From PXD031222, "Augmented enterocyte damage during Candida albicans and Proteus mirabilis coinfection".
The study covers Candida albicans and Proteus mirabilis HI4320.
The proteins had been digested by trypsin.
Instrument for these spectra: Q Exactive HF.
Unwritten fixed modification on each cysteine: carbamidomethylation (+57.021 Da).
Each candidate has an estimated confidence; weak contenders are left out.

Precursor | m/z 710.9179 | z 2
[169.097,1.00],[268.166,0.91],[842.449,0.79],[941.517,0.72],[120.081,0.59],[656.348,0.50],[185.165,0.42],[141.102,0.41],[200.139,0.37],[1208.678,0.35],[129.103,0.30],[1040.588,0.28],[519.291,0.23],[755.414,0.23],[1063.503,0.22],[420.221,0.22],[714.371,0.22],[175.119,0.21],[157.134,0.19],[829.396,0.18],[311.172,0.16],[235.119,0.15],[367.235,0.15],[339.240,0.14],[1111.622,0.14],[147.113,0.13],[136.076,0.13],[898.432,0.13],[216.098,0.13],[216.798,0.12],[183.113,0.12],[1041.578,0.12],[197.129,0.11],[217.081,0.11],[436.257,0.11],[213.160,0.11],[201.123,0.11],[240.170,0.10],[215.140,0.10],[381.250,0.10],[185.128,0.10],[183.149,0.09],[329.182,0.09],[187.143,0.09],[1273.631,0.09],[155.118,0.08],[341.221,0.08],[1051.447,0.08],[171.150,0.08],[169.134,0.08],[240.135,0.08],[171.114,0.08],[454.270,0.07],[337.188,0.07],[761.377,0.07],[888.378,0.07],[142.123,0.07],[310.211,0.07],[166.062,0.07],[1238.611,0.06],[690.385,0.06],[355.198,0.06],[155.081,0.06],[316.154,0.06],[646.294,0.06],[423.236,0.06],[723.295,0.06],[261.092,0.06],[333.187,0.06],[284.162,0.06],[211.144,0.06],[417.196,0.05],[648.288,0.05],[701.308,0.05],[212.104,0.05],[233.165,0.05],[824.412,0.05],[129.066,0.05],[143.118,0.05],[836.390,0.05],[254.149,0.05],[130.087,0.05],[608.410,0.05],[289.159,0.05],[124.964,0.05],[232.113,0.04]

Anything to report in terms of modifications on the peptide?
No, none to report.

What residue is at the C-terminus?
Arginine (R).

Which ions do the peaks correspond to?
{"y1 +R": 175.119, "y3 +GT": 333.187, "y4 +S": 420.221, "y5 +V": 519.291, "y6 +H": 656.348, "y7 +V": 755.414, "y8 +S": 842.449, "y9 +V": 941.517, "y10 +V": 1040.588, "y11 +A": 1111.622, "y12 +P": 1208.678, "b2 +VL": 213.160, "b3 +P": 310.211, "b4 +A": 381.250, "a2": 185.165, "PAV internal": 268.166, "PAVV internal": 367.235, "VSVH internal": 423.236, "PAVVS internal": 454.270}

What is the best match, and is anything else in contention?
VLPAVVSVHVSGTR
Match probability: 99%
Other contenders: nothing close